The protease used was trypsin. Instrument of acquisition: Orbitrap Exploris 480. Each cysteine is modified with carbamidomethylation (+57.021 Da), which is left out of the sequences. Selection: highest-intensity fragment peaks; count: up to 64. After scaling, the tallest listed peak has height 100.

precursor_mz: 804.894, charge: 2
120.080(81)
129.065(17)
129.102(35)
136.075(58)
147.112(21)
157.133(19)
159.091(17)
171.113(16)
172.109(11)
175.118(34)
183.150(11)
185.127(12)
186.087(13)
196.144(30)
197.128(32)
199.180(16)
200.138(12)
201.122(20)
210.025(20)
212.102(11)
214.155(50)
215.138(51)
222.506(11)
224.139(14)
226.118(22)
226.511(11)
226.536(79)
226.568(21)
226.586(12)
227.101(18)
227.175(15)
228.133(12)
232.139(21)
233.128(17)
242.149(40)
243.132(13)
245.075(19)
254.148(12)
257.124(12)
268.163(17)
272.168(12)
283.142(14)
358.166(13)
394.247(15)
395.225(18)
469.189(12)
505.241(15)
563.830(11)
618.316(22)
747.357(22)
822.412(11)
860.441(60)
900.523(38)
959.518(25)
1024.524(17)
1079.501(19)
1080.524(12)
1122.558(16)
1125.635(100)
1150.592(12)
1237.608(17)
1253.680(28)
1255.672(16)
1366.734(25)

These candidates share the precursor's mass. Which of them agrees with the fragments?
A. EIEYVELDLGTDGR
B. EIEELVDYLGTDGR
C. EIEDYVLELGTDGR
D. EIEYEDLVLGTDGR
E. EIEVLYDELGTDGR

C fits best. Matched b and y ion counts: 6 for A, 6 for B, 10 for C, 6 for D and 7 for E.

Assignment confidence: almost certain
Fragment matches:
175.118	y1
232.139	y2
505.241	y5
618.316	y6
747.357	y7
860.441	y8
959.518	y9
1122.558	y10
1237.608	y11
243.132	b2
469.189	b4-H2O
215.138	a2
136.075	Imm-Y